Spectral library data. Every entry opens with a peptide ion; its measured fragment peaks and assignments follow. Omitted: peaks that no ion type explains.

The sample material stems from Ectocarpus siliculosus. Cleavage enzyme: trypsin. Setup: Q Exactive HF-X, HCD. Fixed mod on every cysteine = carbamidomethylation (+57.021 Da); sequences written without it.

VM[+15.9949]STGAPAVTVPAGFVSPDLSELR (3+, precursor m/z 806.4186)
175.119 11.6 = y1
183.113 9.1 = b2-CH4SO
226.118 24.7 = int(GAP)
288.203 9.3 = y2
373.187 16.4 = int(PAGF)
472.256 9.9 = int(PAGFV)
563.248 24.7 = b6
617.365 15.1 = y5
694.365 20.2 = y13++
731.337 24.1 = b8
829.444 28.2 = y7
830.421 17.7 = b9
913.449 18.2 = b10-H2O
916.471 51.8 = y8
1015.546 29.9 = y9
1162.614 11.2 = y10
1219.637 22.7 = y11
1290.658 10.5 = y12
1387.718 100.0 = y13
ID confidence: very strong

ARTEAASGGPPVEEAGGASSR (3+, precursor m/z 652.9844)
159.076 11.9 = int(AS)
175.119 19.8 = y1
349.181 8.0 = y3
401.196 6.5 = b9++
440.716 6.4 = b10-H2O++
449.724 18.1 = b10++
477.237 9.8 = y5
498.248 25.7 = b11++
534.263 64.0 = y6
578.784 43.7 = y12++
600.305 9.3 = b6
605.301 34.9 = y7
734.340 36.1 = y8
773.388 9.2 = a9
783.372 7.1 = b9-H2O
801.384 100.0 = b9
863.384 39.7 = y9
962.440 12.3 = y10
1059.511 43.6 = y11
1094.561 8.7 = b12
ID confidence: very strong